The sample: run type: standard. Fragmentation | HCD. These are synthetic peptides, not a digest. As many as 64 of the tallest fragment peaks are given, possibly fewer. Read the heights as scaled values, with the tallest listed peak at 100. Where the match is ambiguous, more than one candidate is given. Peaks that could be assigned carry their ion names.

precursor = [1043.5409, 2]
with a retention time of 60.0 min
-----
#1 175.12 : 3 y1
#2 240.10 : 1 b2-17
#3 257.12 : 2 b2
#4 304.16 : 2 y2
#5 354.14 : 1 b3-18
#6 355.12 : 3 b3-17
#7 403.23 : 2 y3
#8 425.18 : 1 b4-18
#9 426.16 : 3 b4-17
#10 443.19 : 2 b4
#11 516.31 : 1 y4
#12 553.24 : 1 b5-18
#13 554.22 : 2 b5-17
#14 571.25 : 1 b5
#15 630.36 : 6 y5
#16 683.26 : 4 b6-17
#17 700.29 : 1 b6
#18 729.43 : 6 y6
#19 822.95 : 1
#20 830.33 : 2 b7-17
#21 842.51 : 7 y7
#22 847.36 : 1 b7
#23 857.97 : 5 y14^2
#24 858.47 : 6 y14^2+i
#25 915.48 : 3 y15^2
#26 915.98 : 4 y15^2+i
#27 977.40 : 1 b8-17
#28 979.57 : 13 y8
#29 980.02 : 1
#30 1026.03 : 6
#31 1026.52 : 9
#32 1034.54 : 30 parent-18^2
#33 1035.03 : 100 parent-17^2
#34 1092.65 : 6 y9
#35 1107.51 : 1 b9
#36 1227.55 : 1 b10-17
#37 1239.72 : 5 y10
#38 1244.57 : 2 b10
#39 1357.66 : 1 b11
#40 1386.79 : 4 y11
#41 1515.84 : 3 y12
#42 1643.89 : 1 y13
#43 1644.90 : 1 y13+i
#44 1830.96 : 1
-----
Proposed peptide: QQDAQEFFLHLVNLVER
Confidence in the match: confident, 99%
Next best: nothing close
Calculated monoisotopic mass: 2085.0643 Da | Cleavages seen: 15 of 16 | Precursor neutral mass: 2085.067 Da